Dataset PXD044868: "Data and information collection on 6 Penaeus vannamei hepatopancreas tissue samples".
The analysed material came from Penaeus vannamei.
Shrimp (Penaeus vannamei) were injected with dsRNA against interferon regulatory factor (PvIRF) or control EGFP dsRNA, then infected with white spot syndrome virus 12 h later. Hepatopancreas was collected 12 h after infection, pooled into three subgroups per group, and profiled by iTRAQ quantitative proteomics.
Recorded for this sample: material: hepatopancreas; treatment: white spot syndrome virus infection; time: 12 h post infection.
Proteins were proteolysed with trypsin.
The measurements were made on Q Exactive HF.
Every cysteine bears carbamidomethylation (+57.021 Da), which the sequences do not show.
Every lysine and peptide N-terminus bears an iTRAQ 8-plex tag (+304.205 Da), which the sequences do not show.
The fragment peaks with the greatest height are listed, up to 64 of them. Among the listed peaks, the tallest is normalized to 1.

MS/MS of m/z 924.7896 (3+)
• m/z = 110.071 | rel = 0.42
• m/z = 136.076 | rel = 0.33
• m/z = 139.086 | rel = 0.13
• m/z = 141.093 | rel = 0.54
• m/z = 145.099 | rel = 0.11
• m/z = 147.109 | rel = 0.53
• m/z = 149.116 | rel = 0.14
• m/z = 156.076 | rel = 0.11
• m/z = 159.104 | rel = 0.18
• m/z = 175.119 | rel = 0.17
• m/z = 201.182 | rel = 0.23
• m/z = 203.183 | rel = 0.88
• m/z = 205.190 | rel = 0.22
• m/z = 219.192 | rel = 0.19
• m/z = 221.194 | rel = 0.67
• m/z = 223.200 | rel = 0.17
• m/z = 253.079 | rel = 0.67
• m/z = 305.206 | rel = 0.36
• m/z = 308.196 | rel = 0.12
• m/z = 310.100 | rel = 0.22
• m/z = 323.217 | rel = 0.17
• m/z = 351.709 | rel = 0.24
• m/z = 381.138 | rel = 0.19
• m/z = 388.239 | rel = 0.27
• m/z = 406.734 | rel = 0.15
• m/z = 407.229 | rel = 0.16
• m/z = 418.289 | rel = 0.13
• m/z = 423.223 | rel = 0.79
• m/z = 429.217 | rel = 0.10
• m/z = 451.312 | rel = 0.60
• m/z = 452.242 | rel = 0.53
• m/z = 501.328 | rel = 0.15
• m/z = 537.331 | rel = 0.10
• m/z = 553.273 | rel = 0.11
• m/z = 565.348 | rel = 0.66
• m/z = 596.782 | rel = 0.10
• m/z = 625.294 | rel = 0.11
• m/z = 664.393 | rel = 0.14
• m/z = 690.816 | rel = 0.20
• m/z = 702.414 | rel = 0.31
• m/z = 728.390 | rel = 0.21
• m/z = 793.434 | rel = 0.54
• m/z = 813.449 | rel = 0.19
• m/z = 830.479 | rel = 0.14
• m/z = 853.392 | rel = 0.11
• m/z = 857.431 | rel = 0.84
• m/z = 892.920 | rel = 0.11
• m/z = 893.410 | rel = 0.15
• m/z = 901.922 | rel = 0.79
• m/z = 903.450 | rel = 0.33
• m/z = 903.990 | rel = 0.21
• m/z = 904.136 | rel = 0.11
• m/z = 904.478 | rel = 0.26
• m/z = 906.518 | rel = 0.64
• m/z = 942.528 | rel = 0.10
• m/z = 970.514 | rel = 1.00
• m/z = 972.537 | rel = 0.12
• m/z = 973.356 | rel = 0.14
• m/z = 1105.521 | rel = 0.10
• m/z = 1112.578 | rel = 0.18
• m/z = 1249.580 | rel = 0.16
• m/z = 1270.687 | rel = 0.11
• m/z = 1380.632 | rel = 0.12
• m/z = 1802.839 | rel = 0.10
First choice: M[+15.9949]LYELPPLDMGSCDQHNK
Estimated confidence: 0.99
Next best: none close
Mods: oxidation on M1
Precursor mass error: -2.6 ppm
Backbone bonds with an ion: 13 of 17
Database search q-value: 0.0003
Measured neutral mass: 2771.347 Da
Order not fixed by the main ion series: L2-Y3, P7-D9, C13-D14
Fragment matches:
110.07	imm(H)
136.08	imm(Y)
308.20	LPP internal
351.71	y(3)^2+
407.23	y(4)-NH3^2+
423.22	PPLD internal
451.31	y(1)
452.24	b(1)
501.33	b(2)-CH4SO
537.33	a(2)
553.27	y(6)^2+
565.35	y(2)
596.78	y(7)^2+
625.29	y(8)^2+
664.39	b(3)-CH4SO
690.82	y(9)^2+
702.41	y(3)
728.39	b(3)
793.43	b(4)-CH4SO
813.45	y(4)-NH3
830.48	y(4)
853.39	y(12)^2+
857.43	b(4)
892.92	y(13)-H2O^2+
893.41	y(13)-NH3^2+
901.92	y(13)^2+
903.45	precursor-CH4SO^3+
906.52	b(5)-CH4SO
970.51	b(5)
1105.52	y(6)
1249.58	y(8)
1380.63	y(9)
1802.84	y(13)